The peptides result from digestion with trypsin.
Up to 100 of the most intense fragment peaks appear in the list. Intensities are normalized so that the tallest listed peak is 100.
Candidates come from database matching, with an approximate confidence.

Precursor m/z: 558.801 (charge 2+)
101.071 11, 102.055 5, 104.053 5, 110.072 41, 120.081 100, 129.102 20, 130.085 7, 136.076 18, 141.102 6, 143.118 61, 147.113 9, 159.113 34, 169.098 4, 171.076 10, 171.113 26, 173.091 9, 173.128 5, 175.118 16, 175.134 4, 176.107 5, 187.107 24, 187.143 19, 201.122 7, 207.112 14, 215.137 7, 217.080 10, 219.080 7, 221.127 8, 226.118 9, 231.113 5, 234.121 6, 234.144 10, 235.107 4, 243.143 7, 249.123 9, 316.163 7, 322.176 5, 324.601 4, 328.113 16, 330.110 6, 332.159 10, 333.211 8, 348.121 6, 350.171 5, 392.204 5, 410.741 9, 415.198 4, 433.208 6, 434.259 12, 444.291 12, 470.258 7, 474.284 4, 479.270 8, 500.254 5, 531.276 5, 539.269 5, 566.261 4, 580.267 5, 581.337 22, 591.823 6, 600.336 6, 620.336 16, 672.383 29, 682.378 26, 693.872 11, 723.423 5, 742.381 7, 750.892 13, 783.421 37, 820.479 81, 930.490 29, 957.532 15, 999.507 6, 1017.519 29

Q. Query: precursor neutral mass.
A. The m/z less the proton mass (1.00728), all multiplied by 2, is 1115.587 Da.

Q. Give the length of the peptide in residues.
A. The peptide is 10 residues long.

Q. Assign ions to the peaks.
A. {"147.113": "y1 +K", "234.144": "y2 +S", "333.211": "y3 +V", "434.259": "y4 +T", "581.337": "y5 +F", "682.378": "y6 +T", "783.421": "y7 +T", "930.490": "y8 +F", "1017.519": "y9 +S", "187.107": "b2 +VS", "129.102": "y1-H2O", "130.085": "y1-NH3", "999.507": "y9-H2O", "500.254": "y9-H2O^2", "169.098": "b2-H2O", "316.163": "b3-H2O", "159.113": "a2", "332.159": "int(FTT-H2O)", "350.171": "int(FTT)", "120.081": "Imm-F"}

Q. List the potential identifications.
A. VSFTTFTVSK, probability 0.99

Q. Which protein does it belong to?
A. Caveolin-3 (Cav3, P51637), residues 60 to 69 (other genes whose proteins hold it: 1).

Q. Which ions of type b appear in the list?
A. b2.

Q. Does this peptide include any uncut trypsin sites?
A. The peptide contains none.